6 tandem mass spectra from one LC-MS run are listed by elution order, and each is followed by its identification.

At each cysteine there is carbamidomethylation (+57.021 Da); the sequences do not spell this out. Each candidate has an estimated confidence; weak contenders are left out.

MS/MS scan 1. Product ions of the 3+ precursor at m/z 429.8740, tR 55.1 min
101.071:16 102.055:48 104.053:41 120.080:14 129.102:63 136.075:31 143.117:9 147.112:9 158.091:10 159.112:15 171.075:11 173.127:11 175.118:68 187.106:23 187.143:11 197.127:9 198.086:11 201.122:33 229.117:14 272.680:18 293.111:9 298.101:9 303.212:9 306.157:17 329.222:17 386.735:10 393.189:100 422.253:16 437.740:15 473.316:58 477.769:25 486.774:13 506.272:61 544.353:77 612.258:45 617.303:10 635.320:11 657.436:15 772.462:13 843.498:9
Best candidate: MKYETELSMR
Match probability: 0.99
Fragment ions: 393.189 is y3+; 175.118 is y1+; 506.272 is y4+; 102.055 is immonium E; 104.053 is immonium M; 136.075 is immonium Y; 306.157 is y2+; 635.320 is y5+; 158.091 is y1-NH3+; 617.303 is y5-H2O+
Likely interfering peptide: QSVEADIAGLKR, charge 3, m/z 429.57; its peaks: 303.212 is y2+; 473.316 is y4+; 544.353 is y5+; 657.436 is y6+; 772.462 is y7+; 843.498 is y8+

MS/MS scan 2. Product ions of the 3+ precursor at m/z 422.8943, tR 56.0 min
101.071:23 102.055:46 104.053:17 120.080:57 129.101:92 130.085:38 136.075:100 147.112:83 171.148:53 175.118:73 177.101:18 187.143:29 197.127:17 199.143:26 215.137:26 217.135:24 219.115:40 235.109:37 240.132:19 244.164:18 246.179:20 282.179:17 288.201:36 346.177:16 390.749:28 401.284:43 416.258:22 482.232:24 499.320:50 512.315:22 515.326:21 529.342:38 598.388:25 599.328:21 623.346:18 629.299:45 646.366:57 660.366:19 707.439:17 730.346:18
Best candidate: TKTDYEQLLR
Match probability: 0.90
Fragment ions: 136.075 is immonium Y; 175.118 is y1+; 102.055 is immonium E; 401.284 is y3+; 529.342 is y4+; 288.201 is y2+; 101.071 is immonium Q; 512.315 is y4-NH3+

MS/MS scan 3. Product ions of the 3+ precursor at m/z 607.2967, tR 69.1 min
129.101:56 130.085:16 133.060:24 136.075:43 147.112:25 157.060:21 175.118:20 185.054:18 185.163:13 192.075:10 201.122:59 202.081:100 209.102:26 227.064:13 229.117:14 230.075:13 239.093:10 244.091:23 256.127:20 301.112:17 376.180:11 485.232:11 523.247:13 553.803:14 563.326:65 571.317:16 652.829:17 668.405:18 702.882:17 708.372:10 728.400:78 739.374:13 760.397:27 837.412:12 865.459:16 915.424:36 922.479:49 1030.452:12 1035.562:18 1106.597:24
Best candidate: GGNWTPEAAVEHPEAVR
Match probability: 0.85
Fragment ions: 175.118 is y1+; 652.829 is y12++; 571.317 is y5+; 837.412 is y7+; 708.372 is y6+

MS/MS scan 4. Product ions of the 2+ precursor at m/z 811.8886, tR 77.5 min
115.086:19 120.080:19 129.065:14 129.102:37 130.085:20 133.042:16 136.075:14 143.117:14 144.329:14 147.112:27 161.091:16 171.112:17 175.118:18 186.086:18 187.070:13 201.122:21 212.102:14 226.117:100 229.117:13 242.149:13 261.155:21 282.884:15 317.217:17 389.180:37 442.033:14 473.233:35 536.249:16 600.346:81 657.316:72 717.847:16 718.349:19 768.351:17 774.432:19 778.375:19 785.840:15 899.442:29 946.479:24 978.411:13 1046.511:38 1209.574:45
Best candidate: STPQYFLEPSPDNK
Match probability: 0.99
Fragment ions: 657.316 is y6+; 1209.574 is y10+; 1046.511 is y9+; 129.102 is y1-H2O+; 389.180 is int PQY; 473.233 is y4+; 899.442 is y8+; 147.112 is y1+; 261.155 is y2+; 130.085 is y1-NH3+; 718.349 is y12++ iso1; 778.375 is int PQYFLE; 120.080 is immonium F; 768.351 is y7-H2O+; 536.249 is int PQYF; 161.091 is a2+; 717.847 is y12++; 136.075 is immonium Y

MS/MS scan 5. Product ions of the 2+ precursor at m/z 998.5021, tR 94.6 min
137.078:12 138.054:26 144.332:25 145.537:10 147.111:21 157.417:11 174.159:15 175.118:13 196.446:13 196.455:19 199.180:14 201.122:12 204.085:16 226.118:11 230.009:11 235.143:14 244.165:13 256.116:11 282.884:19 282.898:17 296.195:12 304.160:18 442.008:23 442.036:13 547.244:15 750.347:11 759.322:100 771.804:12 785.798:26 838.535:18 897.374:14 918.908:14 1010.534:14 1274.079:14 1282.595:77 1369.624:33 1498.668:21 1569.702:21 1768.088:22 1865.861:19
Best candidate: LLSLAESPANQIPDQDER
Match probability: 0.90
Fragment ions: 759.322 is y6+; 1282.595 is y11+; 1369.624 is y12+; 1498.668 is y13+; 1569.702 is y14+; 1865.861 is y17-NH3+; 304.160 is y2+; 547.244 is y4+; 199.180 is a2+; 175.118 is y1+; 296.195 is b3-H2O+; 201.122 is int LS

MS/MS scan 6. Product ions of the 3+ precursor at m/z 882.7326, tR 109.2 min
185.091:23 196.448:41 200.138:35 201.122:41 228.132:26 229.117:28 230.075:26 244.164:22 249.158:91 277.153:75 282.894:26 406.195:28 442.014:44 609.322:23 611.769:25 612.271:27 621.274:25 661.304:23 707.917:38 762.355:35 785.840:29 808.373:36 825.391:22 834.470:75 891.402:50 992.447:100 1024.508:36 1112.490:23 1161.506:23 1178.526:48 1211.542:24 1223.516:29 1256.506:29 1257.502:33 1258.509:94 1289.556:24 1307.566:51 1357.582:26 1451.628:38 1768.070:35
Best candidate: QVFQHNAWDNVEWTEEQEASAK
Match probability: 0.90
Fragment ions: 992.447 is y9+; 1307.566 is y11+; 891.402 is y8+; 1178.526 is y10+; 201.122 is y2-NH3+; 1451.628 is b12-NH3+; 808.373 is b7-NH3+; 762.355 is y7+; 200.138 is a2+; 1223.516 is b10-NH3+; 229.117 is int VE; 612.271 is b10-H2O++ iso1; 228.132 is b2+; 230.075 is int DN; 611.769 is b10-H2O++; 1289.556 is y11-H2O+; 1161.506 is y10-NH3+; 661.304 is b11-H2O++; 825.391 is b7+

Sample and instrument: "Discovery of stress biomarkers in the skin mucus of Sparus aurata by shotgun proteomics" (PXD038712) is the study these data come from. The specimen is from Sparus aurata. Recorded for this sample: material: skin mucus; treatment: hypoxia. The protease here was trypsin. What were the spectra measured on? Q Exactive.